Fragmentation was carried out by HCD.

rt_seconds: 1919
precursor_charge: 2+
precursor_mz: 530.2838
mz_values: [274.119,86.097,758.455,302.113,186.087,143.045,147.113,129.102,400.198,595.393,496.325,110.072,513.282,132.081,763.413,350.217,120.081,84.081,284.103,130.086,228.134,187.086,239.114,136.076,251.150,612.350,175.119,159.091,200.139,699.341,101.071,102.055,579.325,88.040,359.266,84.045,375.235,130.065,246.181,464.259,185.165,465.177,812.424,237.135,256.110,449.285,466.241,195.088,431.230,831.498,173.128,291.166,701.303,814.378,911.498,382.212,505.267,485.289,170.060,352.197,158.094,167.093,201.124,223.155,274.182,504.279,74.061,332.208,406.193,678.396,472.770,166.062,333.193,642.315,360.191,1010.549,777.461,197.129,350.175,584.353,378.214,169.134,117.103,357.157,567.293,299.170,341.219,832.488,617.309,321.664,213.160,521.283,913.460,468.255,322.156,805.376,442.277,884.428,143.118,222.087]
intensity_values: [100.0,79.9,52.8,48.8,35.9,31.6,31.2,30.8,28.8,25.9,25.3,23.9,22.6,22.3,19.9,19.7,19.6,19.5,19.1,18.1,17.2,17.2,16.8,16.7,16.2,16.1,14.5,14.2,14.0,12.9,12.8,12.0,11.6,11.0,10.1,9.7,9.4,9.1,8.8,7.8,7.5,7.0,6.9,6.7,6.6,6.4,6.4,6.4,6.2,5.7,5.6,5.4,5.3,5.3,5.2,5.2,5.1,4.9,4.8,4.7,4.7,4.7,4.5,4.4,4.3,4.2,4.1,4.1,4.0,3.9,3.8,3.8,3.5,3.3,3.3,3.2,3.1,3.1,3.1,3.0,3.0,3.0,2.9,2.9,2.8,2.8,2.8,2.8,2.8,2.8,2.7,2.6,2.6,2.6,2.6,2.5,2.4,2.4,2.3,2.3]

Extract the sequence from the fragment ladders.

Since the precursor at m/z 530.2838 has charge 2+, its neutral mass is 1058.553 Da.

y fragments, read from the C-terminus, starting with one water and one proton (19.018):
y1 147.113: +128.095 = K
y2 246.181: +99.068 = V
y3 359.266: +113.085 = L/I
y4 496.325: +137.059 = H
y5 595.393: +99.068 = V
y6 758.455: +163.062 = Y
Going from the last y ion to the whole peptide (MH+): 301.11 = a gap (could be D + W, in either order)

The b-ion series, read from the N-terminus, with a start of 1.007 (one proton):
b2 302.113: +301.106 = a gap (could be D + W, in either order)
b3 465.177: +163.064 = Y
b5 701.303: +236.126 = a gap (could be H + V, in either order)
b7 913.460: +212.157 = a gap (could be L/I + V, in either order)
What remains between the final b ion and the whole peptide (MH+, less water)? 128.09 = K

Together the steps give [gap 301.106]YVHLVK, with each open stretch written as its mass. Any L could be I.

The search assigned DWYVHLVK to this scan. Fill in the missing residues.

DW accounts for the 301.106 gap (calc. 301.106).
Its calculated mass is 1058.555 Da, and the precursor gives 1058.553.

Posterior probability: 99%
Assignments:
84.08 immonium K-NH3
86.10 immonium L/I
88.04 a1
110.07 immonium H
129.10 y1-H2O
130.09 y1-NH3
136.08 immonium Y
147.11 y1
159.09 immonium W
185.17 int. LV-CO
213.16 int. LV
223.16 int. HL-CO
237.14 int. VH
246.18 y2
251.15 int. HL
274.12 a2
284.10 b2-H2O
302.11 b2
350.22 int. VHL
359.27 y3
400.20 int. YVH
449.29 int. VHLV
464.26 y7-NH3++
465.18 b3
472.77 y7++
496.33 y4
513.28 int. YVHL
521.28 parent-H2O++
595.39 y5
701.30 b5
758.46 y6
913.46 b7